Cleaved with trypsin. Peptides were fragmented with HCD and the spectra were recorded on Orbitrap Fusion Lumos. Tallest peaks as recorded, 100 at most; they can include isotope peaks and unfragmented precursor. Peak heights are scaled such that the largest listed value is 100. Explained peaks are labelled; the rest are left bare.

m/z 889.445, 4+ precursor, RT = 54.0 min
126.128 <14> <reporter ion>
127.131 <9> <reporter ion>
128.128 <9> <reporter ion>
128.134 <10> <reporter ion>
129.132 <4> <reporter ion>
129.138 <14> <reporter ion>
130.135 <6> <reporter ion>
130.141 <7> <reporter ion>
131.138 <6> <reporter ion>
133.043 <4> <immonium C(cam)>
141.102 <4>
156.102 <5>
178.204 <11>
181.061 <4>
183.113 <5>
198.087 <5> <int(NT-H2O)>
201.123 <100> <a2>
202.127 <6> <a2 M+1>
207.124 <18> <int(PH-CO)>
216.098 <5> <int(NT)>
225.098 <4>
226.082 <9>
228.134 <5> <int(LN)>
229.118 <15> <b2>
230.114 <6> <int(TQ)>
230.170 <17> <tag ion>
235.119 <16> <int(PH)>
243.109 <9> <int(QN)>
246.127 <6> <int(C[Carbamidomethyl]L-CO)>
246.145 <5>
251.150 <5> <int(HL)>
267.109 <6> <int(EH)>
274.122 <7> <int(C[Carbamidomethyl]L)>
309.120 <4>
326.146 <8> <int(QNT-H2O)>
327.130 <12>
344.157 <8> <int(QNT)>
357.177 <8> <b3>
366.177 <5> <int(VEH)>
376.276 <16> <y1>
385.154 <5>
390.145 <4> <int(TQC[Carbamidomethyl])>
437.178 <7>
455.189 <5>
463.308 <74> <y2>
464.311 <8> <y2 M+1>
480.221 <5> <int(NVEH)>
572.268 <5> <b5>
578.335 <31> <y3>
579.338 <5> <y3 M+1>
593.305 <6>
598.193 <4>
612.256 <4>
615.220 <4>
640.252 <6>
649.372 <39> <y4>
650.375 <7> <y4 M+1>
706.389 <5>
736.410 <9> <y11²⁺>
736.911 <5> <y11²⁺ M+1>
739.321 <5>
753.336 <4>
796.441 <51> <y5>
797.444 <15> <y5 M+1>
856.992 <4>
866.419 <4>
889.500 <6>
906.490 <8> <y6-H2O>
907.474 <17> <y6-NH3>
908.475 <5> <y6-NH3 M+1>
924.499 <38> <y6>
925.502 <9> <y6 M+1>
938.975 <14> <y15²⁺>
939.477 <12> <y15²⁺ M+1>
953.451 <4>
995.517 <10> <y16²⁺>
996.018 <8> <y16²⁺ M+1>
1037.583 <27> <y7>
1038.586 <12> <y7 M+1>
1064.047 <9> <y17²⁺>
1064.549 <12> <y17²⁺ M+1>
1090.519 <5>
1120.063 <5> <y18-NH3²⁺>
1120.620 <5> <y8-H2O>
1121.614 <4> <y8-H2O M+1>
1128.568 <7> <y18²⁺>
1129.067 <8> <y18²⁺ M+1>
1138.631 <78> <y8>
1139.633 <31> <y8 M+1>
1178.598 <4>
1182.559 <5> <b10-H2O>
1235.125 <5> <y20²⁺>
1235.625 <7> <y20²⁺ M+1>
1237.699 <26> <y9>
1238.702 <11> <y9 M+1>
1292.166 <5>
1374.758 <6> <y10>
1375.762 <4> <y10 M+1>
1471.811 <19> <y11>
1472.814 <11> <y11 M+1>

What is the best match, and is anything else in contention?
DIQNTQC[Carbamidomethyl]LLNVEHLSASC[Carbamidomethyl]PHVTLQFADSK[TMT6plex] [99%]

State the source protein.
Staphylococcal nuclease domain-containing protein 1 (Snd1, Q78PY7), residues 820 to 848.

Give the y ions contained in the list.
y1, y2, y3, y4, y5, y6, y7, y8, y9, y10, y11, y15, y16, y17, y18 and y20.